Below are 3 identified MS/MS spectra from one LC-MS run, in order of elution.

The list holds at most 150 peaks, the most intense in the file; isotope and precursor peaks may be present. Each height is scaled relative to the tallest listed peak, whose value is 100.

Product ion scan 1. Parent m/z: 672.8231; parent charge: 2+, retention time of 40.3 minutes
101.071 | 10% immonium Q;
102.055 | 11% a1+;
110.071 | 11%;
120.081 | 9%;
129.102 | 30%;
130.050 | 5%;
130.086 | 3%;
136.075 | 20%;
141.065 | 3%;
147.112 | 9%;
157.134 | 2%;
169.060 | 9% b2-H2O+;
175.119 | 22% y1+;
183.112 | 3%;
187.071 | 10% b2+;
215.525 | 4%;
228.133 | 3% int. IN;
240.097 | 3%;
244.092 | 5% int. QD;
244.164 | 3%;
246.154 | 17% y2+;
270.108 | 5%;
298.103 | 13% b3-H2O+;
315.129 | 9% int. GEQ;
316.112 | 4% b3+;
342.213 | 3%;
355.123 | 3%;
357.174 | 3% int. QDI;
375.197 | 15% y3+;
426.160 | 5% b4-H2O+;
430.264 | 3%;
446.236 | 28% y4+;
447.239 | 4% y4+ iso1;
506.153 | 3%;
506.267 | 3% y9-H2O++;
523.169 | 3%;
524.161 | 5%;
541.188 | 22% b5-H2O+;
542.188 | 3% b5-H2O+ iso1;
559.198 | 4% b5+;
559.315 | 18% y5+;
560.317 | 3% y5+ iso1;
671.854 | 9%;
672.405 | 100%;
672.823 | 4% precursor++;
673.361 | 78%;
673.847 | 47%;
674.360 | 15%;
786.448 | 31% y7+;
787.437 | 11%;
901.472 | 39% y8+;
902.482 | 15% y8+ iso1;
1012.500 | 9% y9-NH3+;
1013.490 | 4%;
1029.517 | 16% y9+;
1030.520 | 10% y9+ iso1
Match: EGEQDINLAEAR (secure)
Mods: none
Calculated mass: 1343.6317 Da
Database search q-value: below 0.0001
Protein's organism: Nasonia vitripennis

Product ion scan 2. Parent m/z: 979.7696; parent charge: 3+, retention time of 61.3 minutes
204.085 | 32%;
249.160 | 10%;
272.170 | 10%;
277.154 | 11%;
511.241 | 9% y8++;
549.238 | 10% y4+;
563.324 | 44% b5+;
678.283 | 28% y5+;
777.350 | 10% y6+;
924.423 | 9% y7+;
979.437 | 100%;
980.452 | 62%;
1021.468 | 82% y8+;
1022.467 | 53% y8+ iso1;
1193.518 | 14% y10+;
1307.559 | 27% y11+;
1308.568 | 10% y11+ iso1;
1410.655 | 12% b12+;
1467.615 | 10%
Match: VVNHIPSC(cam)TC(cam)LEGYNGDPFVEC(cam)NQK (probable)
Mods: carbamidomethylation on C8, carbamidomethylation on C10 and carbamidomethylation on C22
Calculated mass: 2936.2891 Da
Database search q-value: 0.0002
Protein's organism: Nasonia vitripennis

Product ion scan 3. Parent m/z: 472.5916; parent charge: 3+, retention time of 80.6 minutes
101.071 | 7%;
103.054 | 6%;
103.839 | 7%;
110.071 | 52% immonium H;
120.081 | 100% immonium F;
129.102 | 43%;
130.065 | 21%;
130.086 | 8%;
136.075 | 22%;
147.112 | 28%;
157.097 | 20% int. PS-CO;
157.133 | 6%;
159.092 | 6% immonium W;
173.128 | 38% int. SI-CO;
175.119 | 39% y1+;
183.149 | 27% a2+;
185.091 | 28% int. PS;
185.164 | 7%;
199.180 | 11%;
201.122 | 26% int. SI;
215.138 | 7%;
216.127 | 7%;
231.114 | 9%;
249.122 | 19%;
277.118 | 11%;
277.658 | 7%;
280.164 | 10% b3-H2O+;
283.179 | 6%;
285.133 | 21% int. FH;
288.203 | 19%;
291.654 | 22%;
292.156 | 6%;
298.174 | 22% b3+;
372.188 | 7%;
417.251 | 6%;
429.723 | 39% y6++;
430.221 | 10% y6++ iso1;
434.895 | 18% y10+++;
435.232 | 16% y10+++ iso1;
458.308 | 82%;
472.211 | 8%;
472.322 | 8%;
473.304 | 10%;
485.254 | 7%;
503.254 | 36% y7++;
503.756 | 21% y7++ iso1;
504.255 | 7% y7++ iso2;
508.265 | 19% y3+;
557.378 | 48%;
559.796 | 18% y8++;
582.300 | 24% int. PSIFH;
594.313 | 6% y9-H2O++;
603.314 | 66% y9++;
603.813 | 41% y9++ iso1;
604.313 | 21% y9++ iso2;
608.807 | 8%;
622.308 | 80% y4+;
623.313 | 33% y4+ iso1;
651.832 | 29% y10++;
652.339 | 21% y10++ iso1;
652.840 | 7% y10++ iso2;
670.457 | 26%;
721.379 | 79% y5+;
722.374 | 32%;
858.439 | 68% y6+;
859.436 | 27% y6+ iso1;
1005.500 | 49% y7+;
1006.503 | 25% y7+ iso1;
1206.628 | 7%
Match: LPSIFHVNWFR (secure)
Mods: none
Calculated mass: 1414.7510 Da
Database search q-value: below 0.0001
Protein's organism: Nasonia vitripennis

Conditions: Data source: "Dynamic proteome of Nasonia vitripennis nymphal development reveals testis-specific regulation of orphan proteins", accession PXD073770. Organism of origin: Nasonia vitripennis. The proteins were cleaved with trypsin. Instrument | Q Exactive HF.